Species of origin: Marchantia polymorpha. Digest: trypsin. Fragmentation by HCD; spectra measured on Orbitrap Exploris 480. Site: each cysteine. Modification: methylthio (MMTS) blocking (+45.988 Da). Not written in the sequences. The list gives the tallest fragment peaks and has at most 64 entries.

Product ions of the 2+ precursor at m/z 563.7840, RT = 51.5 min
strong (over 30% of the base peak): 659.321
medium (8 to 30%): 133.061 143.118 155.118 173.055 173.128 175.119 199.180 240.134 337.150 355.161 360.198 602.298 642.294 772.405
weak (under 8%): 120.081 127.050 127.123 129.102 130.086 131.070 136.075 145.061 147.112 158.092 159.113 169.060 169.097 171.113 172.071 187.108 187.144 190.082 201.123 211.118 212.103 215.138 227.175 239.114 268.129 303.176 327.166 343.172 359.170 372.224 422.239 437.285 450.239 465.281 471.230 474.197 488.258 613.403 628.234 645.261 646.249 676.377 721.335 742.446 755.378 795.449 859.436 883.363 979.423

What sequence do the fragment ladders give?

Precursor: m/z 563.7840; charge: 2+; neutral mass: 1125.553 Da.

y series | from C-terminus | start H2O + H+ (19.018):
y1 175.119: +156.101 = R
y2 303.176: +128.057 = Q
y3 360.198: +57.022 = G
y4 488.258: +128.060 = Q
y5 602.298: +114.040 = N
y6 659.321: +57.023 = G
y7 772.405: +113.084 = L/I
y8 859.436: +87.031 = S
The gap from the last y ion to the whole peptide (MH+) is 267.12, which corresponds to residues not identified by this step

b ladder from the N-terminus, baseline proton = 1.007:
b 169.060: +168.053 = residues not identified by this step
b 268.129: +99.069 = V
b 355.161: +87.032 = S

These singly charged ions give only part of the sequence: [168.053 Da]VSLGNQGQR. I and L are not distinguished.

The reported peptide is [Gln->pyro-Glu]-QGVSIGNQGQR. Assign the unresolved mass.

168.053: [Gln->pyro-Glu]-QG, 168.053 by calculation
Calculated mass 1125.553 Da; observed 1125.553 Da.

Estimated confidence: 0.99
Interpreted peaks: 175.119: y1; 303.176: y2; 360.198: y3; 488.258: y4; 602.298: y5; 659.321: y6; 772.405: y7; 859.436: y8; 169.060: b2; 268.129: b3; 355.161: b4; 158.092: y1-17; 343.172: y3-17; 471.230: y4-17; 642.294: y6-17; 755.378: y7-17; 337.150: b4-18; 450.239: b5-18; 240.134: a3; 327.166: a4; 143.118: internal IG-28; 159.113: internal VS-28; 169.097: internal VS-18; 171.113: internal IG; 172.071: internal GN; 173.128: internal SI-28; 187.108: internal VS; 201.123: internal SI